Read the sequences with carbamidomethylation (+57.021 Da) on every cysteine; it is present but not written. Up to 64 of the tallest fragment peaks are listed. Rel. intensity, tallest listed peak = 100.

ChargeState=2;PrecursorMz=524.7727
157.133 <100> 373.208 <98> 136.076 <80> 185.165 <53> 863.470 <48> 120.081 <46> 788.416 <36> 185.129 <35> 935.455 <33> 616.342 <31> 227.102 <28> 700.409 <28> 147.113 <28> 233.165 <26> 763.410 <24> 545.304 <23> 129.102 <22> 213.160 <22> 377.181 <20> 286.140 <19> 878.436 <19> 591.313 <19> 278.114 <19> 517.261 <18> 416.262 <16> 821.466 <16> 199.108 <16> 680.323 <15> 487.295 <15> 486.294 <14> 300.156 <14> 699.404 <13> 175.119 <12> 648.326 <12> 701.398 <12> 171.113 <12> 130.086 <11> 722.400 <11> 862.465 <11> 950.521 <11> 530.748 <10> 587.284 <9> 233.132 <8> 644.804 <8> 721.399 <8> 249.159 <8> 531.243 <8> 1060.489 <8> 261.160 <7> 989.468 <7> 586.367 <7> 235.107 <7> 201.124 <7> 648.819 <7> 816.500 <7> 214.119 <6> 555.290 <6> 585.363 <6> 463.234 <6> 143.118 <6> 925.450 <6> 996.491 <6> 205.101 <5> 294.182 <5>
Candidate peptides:
1. LGDFAEGIAR, 99%
Molecular formula: C46H73N13O15
Calculated mass: 1047.5349 Da
Matched intensity: 20%
Neutral mass: 1047.531 Da
Residues the ladder does not order: G7-A9
Labelled peaks:
157.133 <100>[?] 373.208 <98>[?] 136.076 <80>[?] 185.165 <53>[?] 863.470 <48>[?] 120.081 <46>[imm. F] 788.416 <36>[?] 185.129 <35>[?] 935.455 <33>[y9] 616.342 <31>[y6] 227.102 <28>[?] 700.409 <28>[?] 147.113 <28>[?] 233.165 <26>[?] 763.410 <24>[y7] 545.304 <23>[y5] 129.102 <22>[?] 213.160 <22>[?] 377.181 <20>[?] 286.140 <19>[b3] 878.436 <19>[y8] 591.313 <19>[?] 278.114 <19>[?] 517.261 <18>[?] 416.262 <16>[y4] 821.466 <16>[?] 199.108 <16>[?] 680.323 <15>[?] 487.295 <15>[?] 486.294 <14>[?] 300.156 <14>[int EGI] 699.404 <13>[?] 175.119 <12>[y1] 648.326 <12>[?] 701.398 <12>[?] 171.113 <12>[b2] 130.086 <11>[?] 722.400 <11>[?] 862.465 <11>[?] 950.521 <11>[?] 530.748 <10>[?] 587.284 <9>[?] 233.132 <8>[?] 644.804 <8>[?] 721.399 <8>[?] 249.159 <8>[?] 531.243 <8>[?] 1060.489 <8>[?] 261.160 <7>[?] 989.468 <7>[?] 586.367 <7>[?] 235.107 <7>[?] 201.124 <7>[?] 648.819 <7>[?] 816.500 <7>[?] 214.119 <6>[?] 555.290 <6>[?] 585.363 <6>[?] 463.234 <6>[?] 143.118 <6>[a2] 925.450 <6>[?] 996.491 <6>[?] 205.101 <5>[?] 294.182 <5>[?]
Likely co-fragmented peptide: ALYNVIPEK, 2+, precursor 523.80. Ions: 147.113 = y1; 185.129 = b2; 373.208 = y3; 486.294 = y4; 585.363 = y5; 699.404 = y6; 862.465 = y7

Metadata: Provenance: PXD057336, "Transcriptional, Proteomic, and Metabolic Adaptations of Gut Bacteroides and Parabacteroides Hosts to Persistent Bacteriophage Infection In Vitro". Proteins were cut into peptides with trypsin. Fragmentation by HCD; spectra measured on Orbitrap Exploris 480.